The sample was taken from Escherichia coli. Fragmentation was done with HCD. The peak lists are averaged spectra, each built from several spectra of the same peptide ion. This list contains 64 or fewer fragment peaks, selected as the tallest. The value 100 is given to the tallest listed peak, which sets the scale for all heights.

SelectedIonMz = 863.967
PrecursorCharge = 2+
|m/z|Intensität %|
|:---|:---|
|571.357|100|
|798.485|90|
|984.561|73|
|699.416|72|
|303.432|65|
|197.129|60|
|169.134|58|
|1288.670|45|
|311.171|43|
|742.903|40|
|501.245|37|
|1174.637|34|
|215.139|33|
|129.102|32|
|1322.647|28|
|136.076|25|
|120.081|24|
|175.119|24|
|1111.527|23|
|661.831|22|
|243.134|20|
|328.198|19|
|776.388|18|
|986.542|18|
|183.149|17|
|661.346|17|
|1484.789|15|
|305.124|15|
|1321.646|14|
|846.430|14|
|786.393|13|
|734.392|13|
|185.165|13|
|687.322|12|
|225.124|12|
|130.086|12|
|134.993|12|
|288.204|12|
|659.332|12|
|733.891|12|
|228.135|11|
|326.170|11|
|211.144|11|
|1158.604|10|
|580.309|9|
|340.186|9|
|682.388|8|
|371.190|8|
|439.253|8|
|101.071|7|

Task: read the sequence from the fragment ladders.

Precursor record: m/z 863.967 | charge 2+ | neutral mass 1725.919 Da.

y ions, from the C-terminus, starting at water plus a proton (19.018):
y1 175.119: +156.101 = R
y2 288.204: +113.085 = L/I
y? 571.357: +283.153 = residues left unassigned
y? 699.416: +128.059 = Q
y? 798.485: +99.069 = V
y? 984.561: +186.076 = W
y? 1174.637: +190.076 = W(+3.99)
y? 1288.670: +114.033 = N
y? 1484.789: +196.119 = perhaps P + V (order unknown)
Last y ion to MH+: 242.14 = perhaps E + L/I, or K + N (order unknown)

b ions, from the N-terminus, starting at a proton (1.007):
b2 243.134: +242.127 = perhaps E + L/I, or K + N (order unknown)
b3 340.186: +97.052 = P
b4 439.253: +99.067 = V

Combined: [gap 242.127]PVNW[Trp->Kynurenin]WVQ[gap 283.153]LR. These steps give only the mass of each gap. Any L could be I.

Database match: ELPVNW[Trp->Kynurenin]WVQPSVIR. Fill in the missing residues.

EL accounts for the 242.127 gap (calc. 242.127).
PSV accounts for the 283.153 gap (calc. 283.153).
Calculated mass 1725.920 Da; observed 1725.919 Da.

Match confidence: 0.98
Ions assigned: y1 (175.119), y2 (288.204), y5 (571.357), y6 (699.416), y7 (798.485), y8 (984.561), y9 (1174.637), y10 (1288.670), y12 (1484.789), y12^2 (742.903), b2 (243.134), b3 (340.186), b4 (439.253), y6-NH3 (682.388), y12-H2O^2 (733.891), y12-NH3^2 (734.392), b2-H2O (225.124), b11-H2O (1322.647), a2 (215.139), int(PV-CO) (169.134), int(LP-CO) (183.149), int(PV) (197.129), int(LP) (211.144), int(VQ) (228.135), int(NW[Trp->Kynurenin]) (305.124), int(PVN) (311.171), int(PVNW[Trp->Kynurenin]) (501.245), int(PVNW[Trp->Kynurenin]W) (687.322), int(PVNW[Trp->Kynurenin]WV) (786.393), Imm-Q (101.071)